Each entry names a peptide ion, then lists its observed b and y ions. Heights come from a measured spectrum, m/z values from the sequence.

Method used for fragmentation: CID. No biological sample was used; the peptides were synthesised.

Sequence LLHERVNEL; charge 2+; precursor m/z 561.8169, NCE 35
(227.175, 2) b(2),
(261.145, 1) y(2),
(325.193, 1) b(5)++,
(364.234, 7) b(3),
(375.187, 2) y(3),
(380.203, 1) y(6)++,
(431.748, 5) b(7)++,
(448.733, 100) y(7)++,
(474.256, 1) y(4),
(493.277, 3) b(4),
(496.270, 35) b(8)++,
(505.275, 11) y(8)++,
(630.357, 4) y(5),
(649.378, 3) b(5),
(748.446, 6) b(6),
(759.400, 13) y(6),
(862.489, 4) b(7),
(896.458, 10) y(7),
(991.532, 1) b(8),
(1009.543, 1) y(8)

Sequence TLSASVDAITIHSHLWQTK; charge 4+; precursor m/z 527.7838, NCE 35
(215.139, 64) b(2),
(248.160, 1) y(2),
(300.496, 1) y(7)+++,
(302.171, 4) b(3),
(338.195, 6) y(5)++,
(346.182, 1) y(8)+++,
(373.208, 4) b(4),
(376.219, 1) y(3),
(383.877, 3) y(9)+++,
(406.724, 3) y(6)++,
(417.560, 14) y(10)+++,
(450.240, 6) y(7)++,
(455.254, 15) y(11)+++,
(460.240, 7) b(5),
(478.584, 2) b(14)+++,
(478.933, 36) y(12)+++,
(516.279, 3) b(15)+++,
(517.276, 24) y(13)+++,
(518.770, 51) y(8)++,
(550.298, 12) y(14)+++,
(559.309, 1) b(6),
(562.298, 4) y(4),
(575.312, 24) y(9)++,
(578.305, 1) b(16)+++,
(579.309, 71) y(15)+++,
(602.988, 52) y(16)+++,
(605.327, 1) b(12)++,
(620.992, 2) b(17)+++,
(625.836, 100) y(10)++,
(648.843, 2) b(13)++,
(669.693, 14) y(18)+++,
(674.336, 7) b(7),
(675.382, 5) y(5),
(682.378, 36) y(11)++,
(717.896, 31) y(12)++,
(745.373, 6) b(8),
(773.915, 1) b(15)++,
(775.410, 70) y(13)++,
(812.441, 1) y(6),
(824.944, 22) y(14)++,
(858.457, 1) b(9),
(868.460, 87) y(15)++,
(899.473, 1) y(7),
(903.979, 2) y(16)++,
(947.495, 1) y(17)++,
(1036.532, 1) y(8)

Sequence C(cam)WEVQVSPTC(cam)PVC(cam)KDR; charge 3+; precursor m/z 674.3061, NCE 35
(290.146, 1) y(2),
(339.174, 1) y(5)++,
(347.117, 13) b(2),
(387.700, 2) y(6)++,
(418.241, 1) y(3),
(467.715, 1) y(7)++,
(476.160, 21) b(3),
(518.239, 15) y(8)++,
(566.766, 21) y(9)++,
(575.228, 10) b(4),
(578.271, 5) y(4),
(610.282, 29) y(10)++,
(659.816, 23) y(11)++,
(677.340, 1) y(5),
(703.287, 3) b(5),
(723.845, 49) y(12)++,
(773.379, 66) y(13)++,
(774.393, 12) y(6),
(802.355, 6) b(6),
(837.901, 100) y(14)++,
(866.386, 1) b(14)++,
(889.387, 4) b(7),
(923.900, 2) b(15)++,
(930.940, 3) y(15)++,
(934.423, 2) y(7),
(986.440, 1) b(8),
(1035.471, 1) y(8),
(1087.488, 1) b(9),
(1132.524, 5) y(9),
(1219.556, 2) y(10),
(1247.518, 1) b(10),
(1318.624, 1) y(11)

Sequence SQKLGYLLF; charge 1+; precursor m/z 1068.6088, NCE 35
(344.193, 3) b(3),
(392.254, 1) y(3),
(457.277, 9) b(4),
(514.298, 6) b(5),
(555.318, 1) y(4),
(677.362, 26) b(6),
(725.423, 6) y(6),
(790.446, 59) b(7),
(853.518, 18) y(7),
(903.530, 100) b(8),
(981.577, 1) y(8)

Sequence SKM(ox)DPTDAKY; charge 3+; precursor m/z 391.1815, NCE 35
(182.081, 9) y(1),
(182.088, 9) b(3)++,
(191.110, 1) y(3)++,
(216.134, 6) b(2),
(239.602, 19) b(4)++,
(248.624, 4) y(4)++,
(288.128, 9) b(5)++,
(299.148, 2) y(5)++,
(310.176, 4) y(2),
(338.652, 82) b(6)++,
(347.674, 53) y(6)++,
(363.170, 2) b(3),
(381.213, 20) y(3),
(396.166, 2) b(7)++,
(405.187, 2) y(7)++,
(431.684, 2) b(8)++,
(478.197, 43) b(4),
(478.705, 31) y(8)++,
(495.732, 100) b(9)++,
(496.240, 100) y(4),
(542.753, 3) y(9)++,
(575.249, 2) b(5),
(597.288, 8) y(5),
(676.297, 7) b(6),
(694.341, 6) y(6),
(791.324, 1) b(7),
(862.361, 1) b(8)

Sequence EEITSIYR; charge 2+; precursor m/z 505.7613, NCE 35
(175.119, 10) y(1),
(259.092, 7) b(2),
(320.177, 1) y(5)++,
(338.182, 100) y(2),
(372.177, 4) b(3),
(376.719, 16) y(6)++,
(441.240, 1) y(7)++,
(451.266, 31) y(3),
(473.224, 2) b(4),
(538.298, 75) y(4),
(560.256, 1) b(5),
(639.346, 62) y(5),
(673.340, 1) b(6),
(752.430, 14) y(6),
(836.404, 1) b(7),
(881.473, 1) y(7)

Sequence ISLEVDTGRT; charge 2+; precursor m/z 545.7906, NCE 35
(201.123, 17) b(2),
(276.167, 3) y(2),
(314.207, 4) b(3),
(333.188, 31) y(3),
(389.190, 2) y(7)++,
(434.236, 54) y(4),
(443.250, 39) b(4),
(445.733, 62) y(8)++,
(486.261, 95) b(9)++,
(489.249, 17) y(9)++,
(549.263, 2) y(5),
(648.331, 100) y(6),
(657.345, 16) b(6),
(758.393, 9) b(7),
(777.374, 59) y(7),
(815.415, 3) b(8),
(890.458, 56) y(8),
(971.516, 10) b(9),
(977.490, 20) y(9)